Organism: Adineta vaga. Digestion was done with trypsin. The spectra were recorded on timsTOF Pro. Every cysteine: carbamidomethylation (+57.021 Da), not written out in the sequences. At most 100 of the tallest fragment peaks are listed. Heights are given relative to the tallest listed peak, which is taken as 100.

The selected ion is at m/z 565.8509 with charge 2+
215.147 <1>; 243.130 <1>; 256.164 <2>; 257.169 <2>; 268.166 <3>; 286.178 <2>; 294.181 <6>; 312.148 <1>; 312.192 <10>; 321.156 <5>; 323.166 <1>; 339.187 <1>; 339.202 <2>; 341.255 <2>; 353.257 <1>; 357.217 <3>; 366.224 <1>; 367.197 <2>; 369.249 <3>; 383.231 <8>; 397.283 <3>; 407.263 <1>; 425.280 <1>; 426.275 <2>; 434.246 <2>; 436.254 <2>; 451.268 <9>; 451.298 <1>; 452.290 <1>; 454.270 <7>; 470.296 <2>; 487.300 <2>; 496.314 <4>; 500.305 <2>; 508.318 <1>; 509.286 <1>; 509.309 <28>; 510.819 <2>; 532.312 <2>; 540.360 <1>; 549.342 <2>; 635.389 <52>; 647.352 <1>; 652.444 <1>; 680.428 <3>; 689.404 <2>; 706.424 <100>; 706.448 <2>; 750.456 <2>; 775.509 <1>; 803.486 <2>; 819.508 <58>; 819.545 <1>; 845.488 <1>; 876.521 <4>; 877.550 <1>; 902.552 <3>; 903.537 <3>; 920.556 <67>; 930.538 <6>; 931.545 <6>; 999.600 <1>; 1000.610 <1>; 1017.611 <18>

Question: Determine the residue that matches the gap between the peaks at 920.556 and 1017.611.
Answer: Between the peaks lies a gap of 97.055, matching proline (P), for which the residue mass is 97.053.

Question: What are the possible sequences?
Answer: LPTIAAIIYR - 0.99

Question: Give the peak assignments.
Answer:
y3 451.27
y5 635.39
y6 706.42
y7 819.51
y8 920.56
y9 1017.61
y9(2+) 509.31
b3 312.19
b4 425.28
b5 496.31
b7 680.43
y2-17 321.16
y3-17 434.25
y6-17 689.40
y8-18 902.55
y8-17 903.54
y9-18 999.60
y9-18(2+) 500.31
b3-18 294.18
b4-18 407.26
b6-18 549.34
b8-18 775.51
a4 397.28
a7 652.44
internal-IAA 256.16
internal-TIA-18 268.17
internal-TIA 286.18
internal-IAAI 369.25
internal-PTIA 383.23
internal-PTIAA 454.27
y9-18 iso1 1000.61

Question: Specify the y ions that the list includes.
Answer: y3, y5, y6, y7, y8 and y9.

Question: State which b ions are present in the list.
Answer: b3, b4, b5 and b7.